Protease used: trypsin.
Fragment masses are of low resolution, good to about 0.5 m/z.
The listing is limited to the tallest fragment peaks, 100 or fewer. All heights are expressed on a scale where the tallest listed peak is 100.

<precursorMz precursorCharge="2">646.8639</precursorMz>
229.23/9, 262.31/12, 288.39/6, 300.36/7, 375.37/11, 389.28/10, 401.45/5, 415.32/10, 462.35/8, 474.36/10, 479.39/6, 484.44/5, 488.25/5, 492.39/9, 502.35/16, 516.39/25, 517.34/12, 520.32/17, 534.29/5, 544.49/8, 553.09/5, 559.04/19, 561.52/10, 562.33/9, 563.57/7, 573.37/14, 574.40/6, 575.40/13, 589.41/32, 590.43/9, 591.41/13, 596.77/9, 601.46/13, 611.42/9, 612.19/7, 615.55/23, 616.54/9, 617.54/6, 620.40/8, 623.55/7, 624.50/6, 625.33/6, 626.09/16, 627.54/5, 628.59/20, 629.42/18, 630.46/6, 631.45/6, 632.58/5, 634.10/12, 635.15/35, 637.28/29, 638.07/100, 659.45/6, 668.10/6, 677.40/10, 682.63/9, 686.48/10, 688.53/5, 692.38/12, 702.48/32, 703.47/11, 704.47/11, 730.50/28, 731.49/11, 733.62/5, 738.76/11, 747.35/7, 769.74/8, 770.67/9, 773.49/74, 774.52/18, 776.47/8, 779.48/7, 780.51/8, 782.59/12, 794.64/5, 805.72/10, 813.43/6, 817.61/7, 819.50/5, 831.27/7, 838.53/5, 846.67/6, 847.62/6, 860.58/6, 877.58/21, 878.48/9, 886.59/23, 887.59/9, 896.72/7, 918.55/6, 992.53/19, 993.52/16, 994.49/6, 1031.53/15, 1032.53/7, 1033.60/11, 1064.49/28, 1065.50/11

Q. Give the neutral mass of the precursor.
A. By the relation M = (m/z − 1.00728) × 2, M is 1291.713 Da.

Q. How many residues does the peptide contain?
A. 12 residues in total.

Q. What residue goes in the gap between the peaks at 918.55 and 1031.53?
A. Between the peaks lies a gap of 112.98, matching leucine or isoleucine (L/I), for which the residue mass is 113.08.

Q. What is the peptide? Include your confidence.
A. TGTFIALDVLSR, secure, 99%

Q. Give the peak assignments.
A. 262.31 (y2); 375.37 (y3); 389.28 (b4-H2O); 474.36 (y4); 492.39 (a5); 502.35 (b5-H2O); 520.32 (b5); 573.37 (b6-H2O); 574.40 (b6-H2O isotope); 589.41 (y5); 590.43 (y5 isotope); 591.41 (b6); 638.07 (precursor-H2O++); 686.48 (b7-H2O); 702.48 (y6); 703.47 (y6 isotope); 704.47 (b7); 773.49 (y7); 774.52 (y7 isotope); 819.50 (b8); 886.59 (y8); 887.59 (y8 isotope); 918.55 (b9); 1031.53 (b10); 1032.53 (b10 isotope); 1033.60 (y9)

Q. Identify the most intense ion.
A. The annotation at m/z 638.07 is precursor-H2O++, which stands for the whole peptide after loss of water.

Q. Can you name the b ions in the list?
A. b5, b6, b7, b8, b9 and b10.